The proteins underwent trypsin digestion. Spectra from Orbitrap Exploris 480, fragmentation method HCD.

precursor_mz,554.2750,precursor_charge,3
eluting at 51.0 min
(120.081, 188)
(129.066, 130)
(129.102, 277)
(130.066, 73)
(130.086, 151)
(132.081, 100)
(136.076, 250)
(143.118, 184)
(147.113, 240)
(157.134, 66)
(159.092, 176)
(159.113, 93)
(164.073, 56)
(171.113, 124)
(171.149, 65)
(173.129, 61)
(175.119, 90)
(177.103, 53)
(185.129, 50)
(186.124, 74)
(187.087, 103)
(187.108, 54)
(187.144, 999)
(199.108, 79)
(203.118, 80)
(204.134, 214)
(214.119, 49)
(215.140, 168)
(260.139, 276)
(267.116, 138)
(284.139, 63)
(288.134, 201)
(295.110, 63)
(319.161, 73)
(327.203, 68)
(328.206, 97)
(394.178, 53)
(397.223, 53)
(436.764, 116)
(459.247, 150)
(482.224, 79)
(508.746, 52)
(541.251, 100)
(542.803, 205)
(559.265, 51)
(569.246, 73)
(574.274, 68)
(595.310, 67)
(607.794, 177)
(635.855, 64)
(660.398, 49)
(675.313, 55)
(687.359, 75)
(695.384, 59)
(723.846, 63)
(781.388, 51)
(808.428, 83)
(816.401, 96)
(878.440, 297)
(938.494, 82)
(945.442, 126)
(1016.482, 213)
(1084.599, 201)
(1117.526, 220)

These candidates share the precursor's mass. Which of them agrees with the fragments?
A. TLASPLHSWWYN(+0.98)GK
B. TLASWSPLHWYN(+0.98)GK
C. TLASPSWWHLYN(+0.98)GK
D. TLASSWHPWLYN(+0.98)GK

D
Matched fragment ions of the b and y series: 6 for A, 6 for B, 7 for C and 9 for D.

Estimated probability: 99%
Annotated peaks:
147.113: y1 +K
204.134: y2 +G
319.161: y3 +N(+0.98)
482.224: y4 +Y
595.310: y5 +L
781.388: y6 +W
878.440: y7 +P
723.846: y12(2+)
215.140: b2 +TL
129.102: y1-H2O
130.086: y1-NH3
186.124: y2-H2O
187.108: y2-NH3
187.144: a2
397.223: int. PWL
675.313: int. PWLYN(+0.98)
136.076: immonium Y
159.092: immonium W